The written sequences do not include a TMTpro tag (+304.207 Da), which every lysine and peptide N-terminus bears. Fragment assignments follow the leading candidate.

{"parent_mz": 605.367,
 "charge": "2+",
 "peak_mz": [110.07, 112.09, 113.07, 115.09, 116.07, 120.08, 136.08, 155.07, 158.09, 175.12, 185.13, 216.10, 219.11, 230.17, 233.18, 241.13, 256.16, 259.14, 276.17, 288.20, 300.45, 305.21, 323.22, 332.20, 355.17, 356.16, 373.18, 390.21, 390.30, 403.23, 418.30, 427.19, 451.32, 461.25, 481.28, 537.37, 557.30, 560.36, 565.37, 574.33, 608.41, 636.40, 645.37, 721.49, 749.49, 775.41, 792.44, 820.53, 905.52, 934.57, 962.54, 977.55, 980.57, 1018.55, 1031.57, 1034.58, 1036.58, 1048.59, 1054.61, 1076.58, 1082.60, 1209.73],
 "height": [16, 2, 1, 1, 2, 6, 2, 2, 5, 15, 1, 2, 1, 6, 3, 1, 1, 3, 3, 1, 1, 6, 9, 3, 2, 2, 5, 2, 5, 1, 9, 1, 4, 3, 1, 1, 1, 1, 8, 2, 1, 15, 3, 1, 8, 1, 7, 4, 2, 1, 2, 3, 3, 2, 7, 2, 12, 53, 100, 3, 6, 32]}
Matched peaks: 112.09 -> imm. R-17; 120.08 -> imm. F; 158.09 -> y1-17; 175.12 -> y1; 256.16 -> int. ALA; 259.14 -> y2-17; 276.17 -> y2; 305.21 -> whole tag; 332.20 -> int. FAL; 373.18 -> y3-17; 390.21 -> y3; 390.30 -> a1; 403.23 -> int. FALA; 418.30 -> b1; 461.25 -> y4; 537.37 -> a2; 557.30 -> y5-17; 565.37 -> b2; 574.33 -> y5; 608.41 -> a3; 636.40 -> b3; 645.37 -> y6; 721.49 -> a4; 749.49 -> b4; 775.41 -> y7-17; 792.44 -> y7; 820.53 -> b5; 934.57 -> b6; 1209.73 -> precursor
Leading candidate: LFALANTR, probability 99%
Chemical formula: C49[13C]7H93N13[15N]2O14; Protein: Leiomodin-1 (LMOD1, P29536); Protein positions: 363-370; Protein's organism: Homo sapiens

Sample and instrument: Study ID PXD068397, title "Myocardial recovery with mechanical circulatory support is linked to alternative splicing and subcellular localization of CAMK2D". Taxonomy: Homo sapiens. Digest: trypsin. Measured on Q Exactive HF-X. Processing: isotope clusters collapsed and converted to charge 1; other peaks left as measured.